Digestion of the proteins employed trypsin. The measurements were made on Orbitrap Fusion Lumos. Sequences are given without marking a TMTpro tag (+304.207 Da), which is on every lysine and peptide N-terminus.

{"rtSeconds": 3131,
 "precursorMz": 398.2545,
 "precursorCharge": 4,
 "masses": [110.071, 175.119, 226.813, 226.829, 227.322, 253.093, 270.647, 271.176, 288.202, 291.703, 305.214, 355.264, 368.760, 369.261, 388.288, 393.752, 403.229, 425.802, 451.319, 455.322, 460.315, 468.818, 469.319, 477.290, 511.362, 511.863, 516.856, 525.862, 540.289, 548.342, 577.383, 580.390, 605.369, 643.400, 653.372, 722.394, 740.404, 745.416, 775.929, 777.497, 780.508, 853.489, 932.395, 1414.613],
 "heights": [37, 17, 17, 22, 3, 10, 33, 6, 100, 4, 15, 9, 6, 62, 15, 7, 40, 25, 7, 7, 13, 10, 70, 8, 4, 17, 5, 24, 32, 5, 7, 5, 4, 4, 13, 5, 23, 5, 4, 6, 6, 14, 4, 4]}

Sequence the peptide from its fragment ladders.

Precursor m/z = 398.2545, charge = 4+, neutral mass = 1588.989 Da.

Starting from water plus a proton (19.018), the y series reads from the C-terminus:
y1 175.119: +156.101 = R
y2 288.202: +113.083 = L/I
y3 403.229: +115.027 = D
y4 540.289: +137.060 = H
y5 653.372: +113.083 = L/I
y6 740.404: +87.032 = S
y7 853.489: +113.085 = L/I
From the last y ion to the whole peptide (MH+): 736.51 = K(+304.21) with the terminal +304.21

This spectrum was matched to KISLHDLR, which has a computed mass of 1588.991 Da. Caveat: nothing in these steps tells L from I.

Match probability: 99%
Peaks accounted for: 110.071 (immonium H) | 175.119 (y1) | 253.093 (internal HD) | 270.647 (y4++) | 271.176 (y2-NH3) | 288.202 (y2) | 305.214 (tag ion) | 369.261 (b1++) | 393.752 (prec-H2O++++) | 403.229 (y3) | 425.802 (b2++) | 460.315 (b3-H2O++) | 469.319 (b3++) | 516.856 (b4-H2O++) | 525.862 (b4++) | 540.289 (y4) | 653.372 (y5) | 722.394 (y6-H2O) | 740.404 (y6) | 853.489 (y7)